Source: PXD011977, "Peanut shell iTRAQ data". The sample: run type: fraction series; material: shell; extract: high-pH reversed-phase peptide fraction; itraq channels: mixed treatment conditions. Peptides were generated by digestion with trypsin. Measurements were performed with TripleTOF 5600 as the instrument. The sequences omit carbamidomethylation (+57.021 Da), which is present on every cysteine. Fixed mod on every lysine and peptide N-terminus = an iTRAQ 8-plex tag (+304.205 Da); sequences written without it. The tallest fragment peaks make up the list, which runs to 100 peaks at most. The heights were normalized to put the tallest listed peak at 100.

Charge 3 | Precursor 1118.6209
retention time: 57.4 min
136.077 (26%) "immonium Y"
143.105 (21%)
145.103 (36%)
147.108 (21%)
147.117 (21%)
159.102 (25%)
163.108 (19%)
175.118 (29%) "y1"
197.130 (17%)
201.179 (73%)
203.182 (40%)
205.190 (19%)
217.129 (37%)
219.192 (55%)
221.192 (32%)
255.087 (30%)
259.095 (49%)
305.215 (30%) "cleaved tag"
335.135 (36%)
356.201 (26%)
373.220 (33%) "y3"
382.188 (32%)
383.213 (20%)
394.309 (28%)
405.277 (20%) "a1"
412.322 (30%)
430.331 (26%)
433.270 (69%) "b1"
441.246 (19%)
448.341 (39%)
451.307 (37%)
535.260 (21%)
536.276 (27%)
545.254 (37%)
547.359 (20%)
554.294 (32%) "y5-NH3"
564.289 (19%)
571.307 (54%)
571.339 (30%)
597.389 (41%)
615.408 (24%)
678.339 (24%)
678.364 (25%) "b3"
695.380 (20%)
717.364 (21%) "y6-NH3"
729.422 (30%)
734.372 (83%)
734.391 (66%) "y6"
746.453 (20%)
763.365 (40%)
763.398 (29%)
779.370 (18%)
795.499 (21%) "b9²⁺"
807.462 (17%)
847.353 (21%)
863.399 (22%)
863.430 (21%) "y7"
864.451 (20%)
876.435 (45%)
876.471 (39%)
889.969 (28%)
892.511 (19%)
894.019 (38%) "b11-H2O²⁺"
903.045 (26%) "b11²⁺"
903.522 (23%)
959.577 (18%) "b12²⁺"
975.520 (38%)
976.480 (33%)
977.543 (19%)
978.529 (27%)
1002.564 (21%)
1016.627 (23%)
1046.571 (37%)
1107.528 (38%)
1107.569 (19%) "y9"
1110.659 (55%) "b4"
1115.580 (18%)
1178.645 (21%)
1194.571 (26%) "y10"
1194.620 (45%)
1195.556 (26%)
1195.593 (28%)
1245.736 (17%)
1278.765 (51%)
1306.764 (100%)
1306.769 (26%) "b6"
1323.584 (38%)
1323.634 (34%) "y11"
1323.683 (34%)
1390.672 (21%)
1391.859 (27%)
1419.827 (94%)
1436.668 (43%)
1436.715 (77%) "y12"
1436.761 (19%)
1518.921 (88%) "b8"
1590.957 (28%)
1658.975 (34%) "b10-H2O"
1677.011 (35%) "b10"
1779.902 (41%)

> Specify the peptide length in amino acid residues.
Residues: 24.

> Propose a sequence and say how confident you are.
QMNKPVIVASQLLESMIEYPTPTR
Estimated confidence: 0.99
Lower-ranked matches: n/a

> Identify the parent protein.
Pyruvate kinase (Ahy_A09g043544, A0A445BII9), residues 423 to 446 (shared; other genes: 1).

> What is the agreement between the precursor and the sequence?
The m/z calculates to 1118.6189, so the error is +1.8 ppm.

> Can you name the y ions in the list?
y1, y3, y6, y7, y9, y10, y11 and y12.